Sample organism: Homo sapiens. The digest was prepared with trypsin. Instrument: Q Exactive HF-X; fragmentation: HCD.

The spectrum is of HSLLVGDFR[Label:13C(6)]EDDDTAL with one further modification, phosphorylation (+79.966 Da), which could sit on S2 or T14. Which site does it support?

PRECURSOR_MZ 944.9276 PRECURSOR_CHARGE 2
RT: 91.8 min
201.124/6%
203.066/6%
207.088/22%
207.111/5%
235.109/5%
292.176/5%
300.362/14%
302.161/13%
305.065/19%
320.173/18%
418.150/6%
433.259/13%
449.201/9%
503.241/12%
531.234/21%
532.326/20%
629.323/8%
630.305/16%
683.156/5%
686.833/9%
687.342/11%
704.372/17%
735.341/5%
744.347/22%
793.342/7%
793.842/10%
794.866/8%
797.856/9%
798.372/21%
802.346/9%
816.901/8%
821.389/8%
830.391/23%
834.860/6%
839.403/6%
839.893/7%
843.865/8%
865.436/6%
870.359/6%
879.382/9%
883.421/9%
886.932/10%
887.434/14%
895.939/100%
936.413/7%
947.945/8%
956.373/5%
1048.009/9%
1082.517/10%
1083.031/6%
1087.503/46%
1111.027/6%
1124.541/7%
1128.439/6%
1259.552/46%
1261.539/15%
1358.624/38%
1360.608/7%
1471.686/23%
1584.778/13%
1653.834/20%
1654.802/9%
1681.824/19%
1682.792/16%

S2 bears the modification, and the peptide is HS[Phospho]LLVGDFR[Label:13C(6)]EDDDTAL. Take y9 at 1087.503, y11 at 1259.552 and y12 at 1358.624: this evidence fits S2 and not T14.

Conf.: near certain
Matched peaks: 207.088 b2-H3PO4 | 305.065 b2 | 320.173 b3-H3PO4 | 418.150 b3 | 433.259 b4-H3PO4 | 503.241 a4 | 531.234 b4 | 532.326 b5-H3PO4 | 629.323 b11-H3PO4 2+ | 630.305 b5 | 686.833 b12-H3PO4 2+ | 704.372 b7-H3PO4 | 744.347 b13-H3PO4 2+ | 793.342 b13 2+ | 793.842 b13 2+ iso1 | 794.866 b14-H3PO4 2+ | 802.346 b7 | 830.391 b15-H3PO4 2+ | 834.860 b14-H2O 2+ | 843.865 b14 2+ | 870.359 b15-H2O 2+ | 879.382 b15 2+ | 895.939 prec-H3PO4 2+ | 936.413 prec-NH3 2+ | 1087.503 y9 | 1259.552 y11 | 1358.624 y12 | 1471.686 y13 | 1584.778 y14 | 1653.834 y15-H3PO4